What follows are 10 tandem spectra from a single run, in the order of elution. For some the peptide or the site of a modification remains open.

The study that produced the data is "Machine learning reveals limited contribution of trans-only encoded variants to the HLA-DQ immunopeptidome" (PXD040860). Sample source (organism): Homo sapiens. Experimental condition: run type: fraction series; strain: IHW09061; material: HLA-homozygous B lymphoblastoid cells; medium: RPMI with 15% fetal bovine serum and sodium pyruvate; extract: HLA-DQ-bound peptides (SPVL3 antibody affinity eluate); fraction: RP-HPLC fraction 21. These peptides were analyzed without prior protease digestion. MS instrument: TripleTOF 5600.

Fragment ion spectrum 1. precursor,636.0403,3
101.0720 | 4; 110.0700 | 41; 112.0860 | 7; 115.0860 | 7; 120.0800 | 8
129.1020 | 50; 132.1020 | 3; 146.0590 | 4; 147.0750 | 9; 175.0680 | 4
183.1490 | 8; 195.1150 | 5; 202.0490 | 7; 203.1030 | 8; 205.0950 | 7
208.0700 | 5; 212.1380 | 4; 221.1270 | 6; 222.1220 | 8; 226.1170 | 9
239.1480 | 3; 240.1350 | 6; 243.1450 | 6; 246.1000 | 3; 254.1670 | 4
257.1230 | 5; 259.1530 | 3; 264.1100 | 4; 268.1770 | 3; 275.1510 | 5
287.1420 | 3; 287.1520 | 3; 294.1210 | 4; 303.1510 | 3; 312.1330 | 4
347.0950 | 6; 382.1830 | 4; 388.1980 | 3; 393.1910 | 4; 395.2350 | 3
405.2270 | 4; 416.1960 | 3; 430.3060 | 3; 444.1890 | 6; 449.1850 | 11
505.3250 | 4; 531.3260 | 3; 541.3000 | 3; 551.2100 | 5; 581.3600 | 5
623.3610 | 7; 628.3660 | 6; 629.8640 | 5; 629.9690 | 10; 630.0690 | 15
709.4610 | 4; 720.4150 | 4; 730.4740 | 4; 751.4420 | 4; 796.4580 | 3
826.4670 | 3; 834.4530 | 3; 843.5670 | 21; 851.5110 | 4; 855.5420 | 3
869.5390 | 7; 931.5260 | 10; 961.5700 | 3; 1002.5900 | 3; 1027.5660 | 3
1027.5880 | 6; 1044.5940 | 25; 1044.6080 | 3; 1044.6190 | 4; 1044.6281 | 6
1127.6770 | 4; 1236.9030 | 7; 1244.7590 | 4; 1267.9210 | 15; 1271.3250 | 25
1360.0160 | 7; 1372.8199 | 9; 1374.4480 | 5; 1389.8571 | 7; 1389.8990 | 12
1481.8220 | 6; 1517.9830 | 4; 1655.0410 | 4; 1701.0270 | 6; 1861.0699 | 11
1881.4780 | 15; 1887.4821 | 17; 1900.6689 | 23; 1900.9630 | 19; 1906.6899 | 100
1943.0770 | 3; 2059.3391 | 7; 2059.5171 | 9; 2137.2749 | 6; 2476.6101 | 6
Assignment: no confident match

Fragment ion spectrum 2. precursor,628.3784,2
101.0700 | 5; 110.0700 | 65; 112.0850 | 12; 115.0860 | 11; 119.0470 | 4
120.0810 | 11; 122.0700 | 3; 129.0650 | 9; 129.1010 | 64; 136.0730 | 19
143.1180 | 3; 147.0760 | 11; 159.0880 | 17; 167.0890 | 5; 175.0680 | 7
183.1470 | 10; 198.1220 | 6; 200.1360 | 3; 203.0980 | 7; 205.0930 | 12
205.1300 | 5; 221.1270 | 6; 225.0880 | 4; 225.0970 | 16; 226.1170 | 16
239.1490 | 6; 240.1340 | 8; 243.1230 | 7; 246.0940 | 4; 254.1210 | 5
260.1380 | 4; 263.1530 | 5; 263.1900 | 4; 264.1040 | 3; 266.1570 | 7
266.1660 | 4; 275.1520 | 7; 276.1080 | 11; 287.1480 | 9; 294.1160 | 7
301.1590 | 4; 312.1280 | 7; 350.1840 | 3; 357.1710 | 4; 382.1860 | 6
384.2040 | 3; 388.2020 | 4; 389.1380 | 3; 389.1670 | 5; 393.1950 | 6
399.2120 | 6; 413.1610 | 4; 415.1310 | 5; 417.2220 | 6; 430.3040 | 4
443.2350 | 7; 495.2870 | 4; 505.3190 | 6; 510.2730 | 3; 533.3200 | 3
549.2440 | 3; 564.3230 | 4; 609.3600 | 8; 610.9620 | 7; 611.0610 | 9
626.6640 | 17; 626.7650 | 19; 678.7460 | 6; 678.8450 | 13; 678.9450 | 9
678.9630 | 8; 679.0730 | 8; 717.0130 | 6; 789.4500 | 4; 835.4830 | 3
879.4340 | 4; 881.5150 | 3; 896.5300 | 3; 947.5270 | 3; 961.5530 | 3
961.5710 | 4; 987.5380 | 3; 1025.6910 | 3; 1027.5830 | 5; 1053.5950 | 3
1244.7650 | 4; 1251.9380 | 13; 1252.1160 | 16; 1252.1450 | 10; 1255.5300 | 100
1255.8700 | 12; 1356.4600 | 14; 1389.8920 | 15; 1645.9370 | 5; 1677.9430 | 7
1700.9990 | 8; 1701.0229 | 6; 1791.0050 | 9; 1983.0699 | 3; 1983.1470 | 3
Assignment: unidentified

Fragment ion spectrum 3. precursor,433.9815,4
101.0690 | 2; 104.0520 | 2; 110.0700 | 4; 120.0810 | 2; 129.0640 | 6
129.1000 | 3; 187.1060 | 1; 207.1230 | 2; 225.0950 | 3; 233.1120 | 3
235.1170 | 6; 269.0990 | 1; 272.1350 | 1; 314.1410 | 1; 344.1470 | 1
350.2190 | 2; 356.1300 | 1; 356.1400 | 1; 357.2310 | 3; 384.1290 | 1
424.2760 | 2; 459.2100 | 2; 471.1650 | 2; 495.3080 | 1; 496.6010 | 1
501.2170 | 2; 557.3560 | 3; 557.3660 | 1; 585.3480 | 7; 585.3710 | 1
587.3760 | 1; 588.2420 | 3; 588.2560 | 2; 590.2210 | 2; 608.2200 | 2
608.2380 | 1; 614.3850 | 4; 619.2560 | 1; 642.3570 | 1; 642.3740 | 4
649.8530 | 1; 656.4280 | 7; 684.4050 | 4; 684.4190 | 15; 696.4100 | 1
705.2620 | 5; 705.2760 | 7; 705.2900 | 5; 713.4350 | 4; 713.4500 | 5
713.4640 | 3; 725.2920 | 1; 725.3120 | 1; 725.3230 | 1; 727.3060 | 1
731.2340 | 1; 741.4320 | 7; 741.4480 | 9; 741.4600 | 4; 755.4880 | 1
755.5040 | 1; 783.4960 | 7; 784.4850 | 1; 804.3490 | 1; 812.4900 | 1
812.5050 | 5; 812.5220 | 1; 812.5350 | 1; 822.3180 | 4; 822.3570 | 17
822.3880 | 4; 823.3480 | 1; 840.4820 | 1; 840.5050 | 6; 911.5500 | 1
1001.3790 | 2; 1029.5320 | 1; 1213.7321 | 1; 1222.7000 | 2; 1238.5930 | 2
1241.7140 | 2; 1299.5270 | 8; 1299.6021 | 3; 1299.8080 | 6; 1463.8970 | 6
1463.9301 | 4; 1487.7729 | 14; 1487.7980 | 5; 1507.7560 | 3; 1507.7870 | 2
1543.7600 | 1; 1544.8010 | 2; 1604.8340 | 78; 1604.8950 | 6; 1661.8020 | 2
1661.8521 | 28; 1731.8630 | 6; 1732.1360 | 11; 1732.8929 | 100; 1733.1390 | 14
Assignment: AGPIRAFVVPHSHMDV
Assignment confidence: 0.99
Annotation:
233.1120,y2
501.2170,y4
588.2420,y5
725.3120,y6
822.3570,y7
1238.5930,y11
1507.7870,y13
1604.8340,y14
1661.8521,y15
129.0640,b2
495.3080,b5
713.4350,b7
812.4900,b8
911.5500,b9
804.3490,y7-18
696.4100,b7-17
101.0690,a2
784.4850,a8
1732.8929,precursor
356.1400,internal SHM
384.1290,internal HMD
459.2100,internal PHSH
471.1650,internal SHMD
585.3480,internal PIRAF
684.4190,internal PIRAFV
705.2760,internal PHSHMD
104.0520,immonium M
110.0700,immonium H
120.0810,immonium F
823.3480,y7 13C

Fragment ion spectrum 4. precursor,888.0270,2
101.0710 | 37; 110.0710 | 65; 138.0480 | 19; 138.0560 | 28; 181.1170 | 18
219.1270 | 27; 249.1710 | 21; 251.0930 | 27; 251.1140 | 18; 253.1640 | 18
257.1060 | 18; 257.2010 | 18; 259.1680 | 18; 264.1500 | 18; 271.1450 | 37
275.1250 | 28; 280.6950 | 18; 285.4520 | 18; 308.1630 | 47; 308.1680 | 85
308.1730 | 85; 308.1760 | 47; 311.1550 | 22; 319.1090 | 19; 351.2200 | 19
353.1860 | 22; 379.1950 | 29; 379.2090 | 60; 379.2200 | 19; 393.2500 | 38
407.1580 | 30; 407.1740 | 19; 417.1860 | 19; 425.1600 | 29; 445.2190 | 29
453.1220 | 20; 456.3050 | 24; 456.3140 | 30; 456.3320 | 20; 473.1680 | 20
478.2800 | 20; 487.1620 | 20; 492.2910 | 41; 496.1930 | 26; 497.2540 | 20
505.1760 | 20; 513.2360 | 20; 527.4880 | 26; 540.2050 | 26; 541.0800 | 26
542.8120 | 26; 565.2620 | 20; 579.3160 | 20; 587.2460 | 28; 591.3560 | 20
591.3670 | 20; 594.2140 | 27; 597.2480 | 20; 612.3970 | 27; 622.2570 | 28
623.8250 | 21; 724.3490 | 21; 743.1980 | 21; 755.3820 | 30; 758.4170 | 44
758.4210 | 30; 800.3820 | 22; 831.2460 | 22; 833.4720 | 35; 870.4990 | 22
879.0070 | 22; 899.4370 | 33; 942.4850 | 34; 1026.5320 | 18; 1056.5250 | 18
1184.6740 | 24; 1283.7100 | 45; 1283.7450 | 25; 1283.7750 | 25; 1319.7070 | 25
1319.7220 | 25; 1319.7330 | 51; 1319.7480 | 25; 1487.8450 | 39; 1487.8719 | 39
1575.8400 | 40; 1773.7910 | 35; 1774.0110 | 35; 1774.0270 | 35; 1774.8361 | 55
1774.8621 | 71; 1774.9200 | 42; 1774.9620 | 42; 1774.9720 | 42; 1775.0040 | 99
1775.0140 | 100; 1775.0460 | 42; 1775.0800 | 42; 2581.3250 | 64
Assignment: GLHAIVVSDRDGVPVIK
Assignment confidence: 0.75
Annotation:
456.3140,y4
612.3970,y6
1184.6740,y11
1283.7450,y12
308.1730,b3
379.2090,b4
492.2910,b5
591.3560,b6
1319.7070,b13
758.4170,b15^2
351.2200,a4
879.0070,precursor-18^2
1775.0140,precursor
110.0710,immonium H

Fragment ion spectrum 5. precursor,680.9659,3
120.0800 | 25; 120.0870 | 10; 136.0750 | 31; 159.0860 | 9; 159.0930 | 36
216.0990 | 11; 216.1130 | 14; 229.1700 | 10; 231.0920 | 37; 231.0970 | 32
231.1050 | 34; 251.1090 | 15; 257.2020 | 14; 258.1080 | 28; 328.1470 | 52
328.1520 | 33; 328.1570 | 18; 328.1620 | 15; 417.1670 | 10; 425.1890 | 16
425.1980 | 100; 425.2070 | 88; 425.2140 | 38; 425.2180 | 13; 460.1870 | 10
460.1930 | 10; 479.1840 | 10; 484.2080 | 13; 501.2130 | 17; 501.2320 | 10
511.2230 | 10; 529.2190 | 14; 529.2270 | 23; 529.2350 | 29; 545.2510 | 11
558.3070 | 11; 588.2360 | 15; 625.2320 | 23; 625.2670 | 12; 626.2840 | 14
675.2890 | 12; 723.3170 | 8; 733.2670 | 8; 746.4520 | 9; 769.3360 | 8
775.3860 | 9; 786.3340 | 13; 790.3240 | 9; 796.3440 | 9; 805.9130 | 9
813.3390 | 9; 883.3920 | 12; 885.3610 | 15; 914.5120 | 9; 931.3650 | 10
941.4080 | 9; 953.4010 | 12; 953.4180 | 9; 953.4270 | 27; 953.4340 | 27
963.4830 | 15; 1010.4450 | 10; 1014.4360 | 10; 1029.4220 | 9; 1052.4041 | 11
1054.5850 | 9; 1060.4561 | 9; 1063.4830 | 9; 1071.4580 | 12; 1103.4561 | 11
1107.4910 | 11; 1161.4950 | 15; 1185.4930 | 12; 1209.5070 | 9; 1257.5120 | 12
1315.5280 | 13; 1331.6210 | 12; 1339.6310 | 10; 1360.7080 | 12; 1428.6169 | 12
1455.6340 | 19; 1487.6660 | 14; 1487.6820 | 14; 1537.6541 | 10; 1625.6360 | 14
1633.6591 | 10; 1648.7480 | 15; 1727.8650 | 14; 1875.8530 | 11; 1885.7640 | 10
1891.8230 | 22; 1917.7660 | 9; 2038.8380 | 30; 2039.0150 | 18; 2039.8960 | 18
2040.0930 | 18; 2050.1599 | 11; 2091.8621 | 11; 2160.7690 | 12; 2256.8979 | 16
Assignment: GSWEQGWQEPSSQEPPPD
Assignment confidence: 0.95
Annotation:
231.0970,y2
328.1520,y3
425.2070,y4
769.3360,y7
953.4180,y9
460.1870,b4
588.2360,b5
1185.4930,b10
1487.6660,b13
813.3390,b7-18
941.4080,b8-18
675.2890,precursor-17^3
159.0930,immonium W

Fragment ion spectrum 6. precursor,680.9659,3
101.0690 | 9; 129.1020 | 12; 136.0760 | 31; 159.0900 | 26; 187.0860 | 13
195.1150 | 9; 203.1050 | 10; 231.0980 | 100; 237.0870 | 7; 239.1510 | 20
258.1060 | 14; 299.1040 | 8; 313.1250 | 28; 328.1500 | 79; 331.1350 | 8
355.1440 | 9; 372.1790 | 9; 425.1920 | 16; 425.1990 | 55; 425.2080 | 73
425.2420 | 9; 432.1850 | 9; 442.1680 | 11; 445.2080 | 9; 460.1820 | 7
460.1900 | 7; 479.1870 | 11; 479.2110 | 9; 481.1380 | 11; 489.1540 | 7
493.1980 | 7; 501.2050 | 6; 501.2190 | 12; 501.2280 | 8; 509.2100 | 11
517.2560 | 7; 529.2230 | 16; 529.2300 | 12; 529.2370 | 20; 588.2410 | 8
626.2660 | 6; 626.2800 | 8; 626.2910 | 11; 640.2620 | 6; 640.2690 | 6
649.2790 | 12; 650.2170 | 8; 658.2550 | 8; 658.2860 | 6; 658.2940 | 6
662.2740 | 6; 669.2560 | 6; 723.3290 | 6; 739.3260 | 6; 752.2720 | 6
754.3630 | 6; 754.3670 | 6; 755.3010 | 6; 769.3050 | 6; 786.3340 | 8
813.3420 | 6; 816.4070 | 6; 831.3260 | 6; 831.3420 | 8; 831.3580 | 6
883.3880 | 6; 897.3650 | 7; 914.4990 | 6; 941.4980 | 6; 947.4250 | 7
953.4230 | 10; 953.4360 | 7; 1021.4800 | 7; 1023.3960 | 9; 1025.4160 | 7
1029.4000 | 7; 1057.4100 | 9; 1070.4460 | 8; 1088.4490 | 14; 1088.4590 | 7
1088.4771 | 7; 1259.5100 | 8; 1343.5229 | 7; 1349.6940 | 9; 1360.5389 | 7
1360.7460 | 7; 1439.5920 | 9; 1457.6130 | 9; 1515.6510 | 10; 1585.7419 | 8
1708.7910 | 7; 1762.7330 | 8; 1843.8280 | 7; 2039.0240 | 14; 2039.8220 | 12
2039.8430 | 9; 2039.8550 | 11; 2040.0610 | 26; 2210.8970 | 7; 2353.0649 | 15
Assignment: GSWEQGWQEPSSQEPPPD
Assignment confidence: 0.90
Annotation:
231.0980,y2
328.1500,y3
425.1990,y4
953.4230,y9
331.1350,b3
460.1820,b4
588.2410,b5
831.3420,b7
1088.4490,b9
313.1250,b3-18
442.1680,b4-18
813.3420,b7-18
1070.4460,b9-18
432.1850,a4
501.2050,internal WEQG
529.2230,internal PSSQE
626.2800,internal PSSQEP
101.0690,immonium Q
159.0900,immonium W

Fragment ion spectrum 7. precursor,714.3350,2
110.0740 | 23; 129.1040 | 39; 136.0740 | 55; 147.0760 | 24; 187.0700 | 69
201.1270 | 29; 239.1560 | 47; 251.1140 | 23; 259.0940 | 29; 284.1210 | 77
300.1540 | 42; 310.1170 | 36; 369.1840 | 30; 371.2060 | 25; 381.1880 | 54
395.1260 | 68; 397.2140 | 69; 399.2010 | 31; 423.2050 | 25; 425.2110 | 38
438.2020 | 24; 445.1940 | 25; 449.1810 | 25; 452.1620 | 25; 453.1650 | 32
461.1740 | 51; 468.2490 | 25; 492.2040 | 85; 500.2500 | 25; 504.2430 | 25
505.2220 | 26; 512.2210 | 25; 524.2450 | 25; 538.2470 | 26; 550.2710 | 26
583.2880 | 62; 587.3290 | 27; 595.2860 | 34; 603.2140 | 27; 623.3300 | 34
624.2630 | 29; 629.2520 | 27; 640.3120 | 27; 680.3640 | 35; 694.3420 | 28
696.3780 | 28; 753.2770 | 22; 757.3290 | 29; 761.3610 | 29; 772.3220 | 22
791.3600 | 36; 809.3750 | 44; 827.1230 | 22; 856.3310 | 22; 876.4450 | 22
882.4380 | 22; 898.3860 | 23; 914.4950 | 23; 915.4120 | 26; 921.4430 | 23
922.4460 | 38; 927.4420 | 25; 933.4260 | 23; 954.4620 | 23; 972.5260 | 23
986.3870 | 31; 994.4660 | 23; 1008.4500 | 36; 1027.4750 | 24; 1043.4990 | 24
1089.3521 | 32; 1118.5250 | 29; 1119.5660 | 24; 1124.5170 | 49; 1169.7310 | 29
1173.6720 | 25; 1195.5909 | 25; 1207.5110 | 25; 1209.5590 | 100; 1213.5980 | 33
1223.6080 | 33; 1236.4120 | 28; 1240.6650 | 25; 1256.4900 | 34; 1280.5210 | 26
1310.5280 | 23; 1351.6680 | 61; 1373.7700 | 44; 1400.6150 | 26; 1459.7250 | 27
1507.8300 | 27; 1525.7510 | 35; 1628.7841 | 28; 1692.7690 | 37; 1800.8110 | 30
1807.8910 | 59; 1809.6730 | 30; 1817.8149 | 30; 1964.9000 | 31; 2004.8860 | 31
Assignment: no reliable match

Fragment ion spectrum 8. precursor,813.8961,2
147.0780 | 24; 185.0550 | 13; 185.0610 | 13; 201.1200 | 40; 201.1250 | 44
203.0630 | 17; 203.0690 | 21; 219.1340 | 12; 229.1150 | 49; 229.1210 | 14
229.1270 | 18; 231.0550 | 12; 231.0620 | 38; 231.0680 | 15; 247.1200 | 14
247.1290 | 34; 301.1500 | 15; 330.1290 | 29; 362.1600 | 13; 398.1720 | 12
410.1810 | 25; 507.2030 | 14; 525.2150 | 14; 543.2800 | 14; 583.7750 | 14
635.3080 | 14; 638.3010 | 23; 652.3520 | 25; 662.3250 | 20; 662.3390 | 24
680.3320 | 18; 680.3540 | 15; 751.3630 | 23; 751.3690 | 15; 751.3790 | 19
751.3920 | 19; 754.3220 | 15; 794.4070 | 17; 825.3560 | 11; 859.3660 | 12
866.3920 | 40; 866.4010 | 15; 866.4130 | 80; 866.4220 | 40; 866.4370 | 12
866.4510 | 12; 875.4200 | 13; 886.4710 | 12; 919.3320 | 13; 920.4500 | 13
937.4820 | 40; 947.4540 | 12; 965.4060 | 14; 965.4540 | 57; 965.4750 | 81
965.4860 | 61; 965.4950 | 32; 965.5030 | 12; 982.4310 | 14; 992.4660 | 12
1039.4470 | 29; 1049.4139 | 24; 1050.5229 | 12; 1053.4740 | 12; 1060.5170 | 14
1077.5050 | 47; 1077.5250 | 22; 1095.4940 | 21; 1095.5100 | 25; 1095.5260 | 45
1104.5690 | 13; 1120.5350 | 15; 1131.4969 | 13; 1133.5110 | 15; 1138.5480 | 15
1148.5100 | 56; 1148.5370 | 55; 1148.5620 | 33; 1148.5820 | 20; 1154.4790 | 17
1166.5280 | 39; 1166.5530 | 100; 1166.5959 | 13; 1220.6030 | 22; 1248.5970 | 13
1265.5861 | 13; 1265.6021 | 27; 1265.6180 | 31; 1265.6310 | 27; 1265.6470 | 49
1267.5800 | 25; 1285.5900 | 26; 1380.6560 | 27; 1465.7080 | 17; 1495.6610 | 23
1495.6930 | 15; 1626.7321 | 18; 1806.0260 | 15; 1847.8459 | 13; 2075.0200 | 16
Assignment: DIYSVGITACELASGQ
Assignment confidence: 0.50
Close rivals: YFEGDVNLTNLNLD (confidence 0.05)
More than one sequence is compatible with the scan.
Annotation (top candidate):
147.0780,y1
362.1600,y4
992.4660,y10
1148.5620,y12
229.1210,b2
635.3080,b6
920.4500,b9
1265.6021,b12
1131.4969,y12-17
1380.6560,y14-18
201.1250,a2

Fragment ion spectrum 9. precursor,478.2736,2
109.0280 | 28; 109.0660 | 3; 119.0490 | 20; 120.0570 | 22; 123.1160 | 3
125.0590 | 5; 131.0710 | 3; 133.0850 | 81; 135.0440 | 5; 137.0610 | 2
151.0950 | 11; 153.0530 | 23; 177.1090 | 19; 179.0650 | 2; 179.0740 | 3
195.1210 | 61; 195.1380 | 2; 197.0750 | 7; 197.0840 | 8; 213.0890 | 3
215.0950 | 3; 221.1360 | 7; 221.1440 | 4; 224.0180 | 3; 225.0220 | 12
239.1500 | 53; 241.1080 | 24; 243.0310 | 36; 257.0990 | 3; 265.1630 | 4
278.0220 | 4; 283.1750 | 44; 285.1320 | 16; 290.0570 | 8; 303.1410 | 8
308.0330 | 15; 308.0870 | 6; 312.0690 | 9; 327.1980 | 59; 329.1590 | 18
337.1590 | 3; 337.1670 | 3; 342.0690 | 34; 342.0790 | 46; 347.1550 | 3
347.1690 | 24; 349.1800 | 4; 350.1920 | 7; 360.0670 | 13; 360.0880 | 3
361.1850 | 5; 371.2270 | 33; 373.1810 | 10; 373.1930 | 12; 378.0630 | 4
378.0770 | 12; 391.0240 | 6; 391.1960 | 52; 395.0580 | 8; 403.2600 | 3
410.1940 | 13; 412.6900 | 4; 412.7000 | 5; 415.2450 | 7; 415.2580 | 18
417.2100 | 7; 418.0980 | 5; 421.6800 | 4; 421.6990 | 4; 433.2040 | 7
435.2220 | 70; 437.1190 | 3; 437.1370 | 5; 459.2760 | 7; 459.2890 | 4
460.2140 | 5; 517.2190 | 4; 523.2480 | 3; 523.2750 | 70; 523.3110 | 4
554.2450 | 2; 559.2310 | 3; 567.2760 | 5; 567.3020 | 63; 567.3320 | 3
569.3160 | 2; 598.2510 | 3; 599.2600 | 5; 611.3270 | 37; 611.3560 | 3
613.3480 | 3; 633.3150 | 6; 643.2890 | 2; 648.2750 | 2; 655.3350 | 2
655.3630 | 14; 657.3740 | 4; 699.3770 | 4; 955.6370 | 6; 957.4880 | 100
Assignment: not identified

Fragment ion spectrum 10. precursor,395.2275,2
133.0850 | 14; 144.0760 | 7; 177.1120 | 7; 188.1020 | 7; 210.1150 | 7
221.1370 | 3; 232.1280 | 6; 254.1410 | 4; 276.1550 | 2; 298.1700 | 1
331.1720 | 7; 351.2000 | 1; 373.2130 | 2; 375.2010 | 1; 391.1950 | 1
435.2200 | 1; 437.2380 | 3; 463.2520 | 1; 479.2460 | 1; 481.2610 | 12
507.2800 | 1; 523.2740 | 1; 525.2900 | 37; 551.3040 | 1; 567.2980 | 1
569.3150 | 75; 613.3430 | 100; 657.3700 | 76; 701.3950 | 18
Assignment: no peptide assigned